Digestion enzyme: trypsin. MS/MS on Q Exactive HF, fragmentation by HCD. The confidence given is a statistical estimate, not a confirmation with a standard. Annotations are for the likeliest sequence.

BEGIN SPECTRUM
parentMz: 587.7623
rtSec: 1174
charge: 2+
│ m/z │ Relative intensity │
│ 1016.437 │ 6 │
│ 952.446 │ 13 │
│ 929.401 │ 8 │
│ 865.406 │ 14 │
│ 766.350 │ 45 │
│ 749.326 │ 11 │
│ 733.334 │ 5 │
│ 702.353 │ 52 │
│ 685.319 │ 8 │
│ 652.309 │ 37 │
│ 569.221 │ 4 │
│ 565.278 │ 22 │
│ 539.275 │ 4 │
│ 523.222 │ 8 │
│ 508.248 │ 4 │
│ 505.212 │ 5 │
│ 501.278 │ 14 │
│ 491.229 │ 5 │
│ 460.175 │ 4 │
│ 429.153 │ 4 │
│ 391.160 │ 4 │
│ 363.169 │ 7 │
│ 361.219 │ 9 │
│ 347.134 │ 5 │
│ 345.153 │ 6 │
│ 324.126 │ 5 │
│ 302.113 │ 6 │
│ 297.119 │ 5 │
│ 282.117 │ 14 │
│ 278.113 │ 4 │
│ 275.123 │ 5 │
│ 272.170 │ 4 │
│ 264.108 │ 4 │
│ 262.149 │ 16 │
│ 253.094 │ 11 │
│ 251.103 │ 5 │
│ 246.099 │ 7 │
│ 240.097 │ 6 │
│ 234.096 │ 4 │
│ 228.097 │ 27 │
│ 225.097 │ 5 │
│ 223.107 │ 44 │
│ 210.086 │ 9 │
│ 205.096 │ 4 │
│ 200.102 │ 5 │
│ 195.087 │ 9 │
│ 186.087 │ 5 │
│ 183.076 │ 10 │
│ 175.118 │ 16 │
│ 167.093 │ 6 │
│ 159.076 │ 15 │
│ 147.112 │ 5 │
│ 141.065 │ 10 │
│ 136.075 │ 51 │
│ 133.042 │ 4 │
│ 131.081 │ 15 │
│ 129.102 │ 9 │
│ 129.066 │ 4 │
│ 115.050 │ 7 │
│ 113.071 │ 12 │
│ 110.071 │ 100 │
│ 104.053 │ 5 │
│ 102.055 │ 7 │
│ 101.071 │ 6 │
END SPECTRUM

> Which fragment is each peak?
  175.118 y1+
  262.149 y2+
  361.219 y3+
  508.248 y4+
  565.278 y5+
  652.309 y6+
  766.350 y7+
  929.401 y8+
  1016.437 y9+
  159.076 b2+
  523.222 b5+
  491.229 y4-NH3+
  501.278 y5-CH4SO+
  702.353 y7-CH4SO+
  749.326 y7-NH3+
  952.446 y9-CH4SO+
  141.065 b2-H2O+
  228.097 b3-H2O+
  391.160 b4-H2O+
  505.212 b5-H2O+
  131.081 a2+
  223.107 int(SY-CO)
  251.103 int(SY)
  278.113 int(YN)
  104.053 imm. M
  136.075 imm. Y

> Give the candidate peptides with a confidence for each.
GTSYNSGM[+15.9949]VSR 99%